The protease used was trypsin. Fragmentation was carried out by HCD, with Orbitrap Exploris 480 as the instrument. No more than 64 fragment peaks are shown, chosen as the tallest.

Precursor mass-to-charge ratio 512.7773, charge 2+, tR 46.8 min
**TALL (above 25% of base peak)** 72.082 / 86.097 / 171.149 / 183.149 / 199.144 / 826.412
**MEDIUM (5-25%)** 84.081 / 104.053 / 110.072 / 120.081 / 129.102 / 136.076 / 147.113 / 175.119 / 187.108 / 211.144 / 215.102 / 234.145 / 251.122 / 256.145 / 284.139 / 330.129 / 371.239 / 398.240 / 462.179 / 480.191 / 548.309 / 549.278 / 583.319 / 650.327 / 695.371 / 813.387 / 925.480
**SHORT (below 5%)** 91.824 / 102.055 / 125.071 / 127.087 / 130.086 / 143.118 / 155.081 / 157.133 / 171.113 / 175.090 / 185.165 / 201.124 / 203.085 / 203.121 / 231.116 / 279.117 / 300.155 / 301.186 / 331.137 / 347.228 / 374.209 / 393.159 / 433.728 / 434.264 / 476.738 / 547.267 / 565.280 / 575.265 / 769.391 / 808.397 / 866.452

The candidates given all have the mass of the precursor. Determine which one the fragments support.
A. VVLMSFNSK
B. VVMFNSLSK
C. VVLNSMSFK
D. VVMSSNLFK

Select B (VVMFNSLSK). Matched b and y fragment ions: 5 for A, 9 for B, 4 for C and 5 for D.

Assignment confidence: secure
Peak identities: a2 (171.149) | Imm-V (72.082) | y7 (826.412) | b2 (199.144) | Imm-L/I (86.097) | y6 (695.371) | Imm-M (104.053) | y8 (925.480) | Imm-F (120.081) | y5 (548.309) | y2 (234.145) | int. MF-CO (251.122) | y1-H2O (129.102) | y1 (147.113) | int. MFNS (480.191) | Imm-K-NH3 (84.081) | y4 (434.264) | int. VM-CO (203.121) | y3 (347.228) | int. MF (279.117) | int. SL (201.124) | y1-NH3 (130.086) | y7-H2O (808.397) | int. MFN (393.159) | int. VM (231.116)